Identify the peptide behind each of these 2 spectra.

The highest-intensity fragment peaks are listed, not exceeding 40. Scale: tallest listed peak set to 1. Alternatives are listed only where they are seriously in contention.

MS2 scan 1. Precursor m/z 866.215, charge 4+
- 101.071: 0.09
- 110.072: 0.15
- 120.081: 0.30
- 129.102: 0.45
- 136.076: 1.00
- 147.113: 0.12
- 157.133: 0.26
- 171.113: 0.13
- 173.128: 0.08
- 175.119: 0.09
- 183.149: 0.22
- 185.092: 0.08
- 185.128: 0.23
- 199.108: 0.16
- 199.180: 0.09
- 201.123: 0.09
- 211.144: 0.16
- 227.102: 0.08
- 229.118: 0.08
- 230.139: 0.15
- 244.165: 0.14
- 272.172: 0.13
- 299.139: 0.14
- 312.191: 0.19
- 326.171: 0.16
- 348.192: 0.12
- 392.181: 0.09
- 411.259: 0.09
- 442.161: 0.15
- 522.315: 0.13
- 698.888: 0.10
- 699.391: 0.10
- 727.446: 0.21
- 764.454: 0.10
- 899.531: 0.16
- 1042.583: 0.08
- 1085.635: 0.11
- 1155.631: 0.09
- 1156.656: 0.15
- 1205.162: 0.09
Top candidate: ALYYDLISNPDIHGTYKDLLASVTAPQKNLK
Estimated probability: 90%
Molecular formula: C158H249N39O48 | Explained intensity: 57% | Cleavages seen: 8 of 30 | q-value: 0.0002
Annotated peaks: Imm-Q 101.07 | Imm-H 110.07 | y1-H2O 129.10 | Imm-Y 136.08 | y1 147.11 | a2 157.13 | internal IS-CO 173.13 | b2 185.13 | internal IS 201.12 | internal DL 229.12 | internal PDI 326.17 | b3 348.19 | internal YDL 392.18 | internal YYD 442.16 | y6 727.45 | y8 899.53 | y19^2 1042.58 | y10 1085.64 | y22^2 1205.16

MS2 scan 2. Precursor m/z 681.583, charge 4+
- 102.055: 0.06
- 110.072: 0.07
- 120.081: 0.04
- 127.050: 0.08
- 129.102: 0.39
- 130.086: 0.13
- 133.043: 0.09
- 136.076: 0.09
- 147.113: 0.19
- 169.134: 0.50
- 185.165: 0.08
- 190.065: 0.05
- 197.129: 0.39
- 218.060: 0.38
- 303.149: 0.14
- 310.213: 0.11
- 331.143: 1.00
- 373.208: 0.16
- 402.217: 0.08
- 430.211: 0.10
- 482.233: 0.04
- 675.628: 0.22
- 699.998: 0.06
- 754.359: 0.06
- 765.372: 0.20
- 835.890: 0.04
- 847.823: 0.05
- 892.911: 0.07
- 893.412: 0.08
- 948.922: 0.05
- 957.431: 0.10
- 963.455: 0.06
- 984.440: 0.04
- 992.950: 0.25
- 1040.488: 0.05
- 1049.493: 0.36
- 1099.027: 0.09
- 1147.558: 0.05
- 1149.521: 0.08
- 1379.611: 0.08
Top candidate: C(cam)GLVPVLAENYKTEGESC(cam)KNTPEK
Estimated probability: 99%
Molecular formula: C115H187N31O41S2 | Explained intensity: 91% | Cleavages seen: 15 of 23 | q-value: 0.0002
Annotated peaks: Imm-E 102.06 | y1-H2O 129.10 | y1-NH3 130.09 | a1 133.04 | Imm-Y 136.08 | y1 147.11 | internal VP-CO 169.13 | a2 190.07 | internal VP 197.13 | b2 218.06 | a3 303.15 | internal LVP 310.21 | b3 331.14 | y3 373.21 | a4 402.22 | b4 430.21 | y8^2 482.23 | y18^3 700.00 | y13^2 754.36 | y20^3 765.37 | y14^2 835.89 | y15^2 892.91 | y15^2 iso1 893.41 | y16-NH3^2 948.92 | y16^2 957.43 | y8 963.46 | y17-NH3^2 984.44 | y17^2 992.95 | y18-H2O^2 1040.49 | y18^2 1049.49 | y19^2 1099.03 | y20^2 1147.56 | y10 1149.52 | y12 1379.61

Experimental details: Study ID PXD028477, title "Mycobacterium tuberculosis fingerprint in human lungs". Organisms in this study: Homo sapiens and Mycobacterium tuberculosis H37Rv. Experimental condition: material: exhaled breath condensate; extract: total protein, trypsin digest. The protein sample was treated with trypsin for digestion. Mass spectrometer used: Q Exactive HF-X.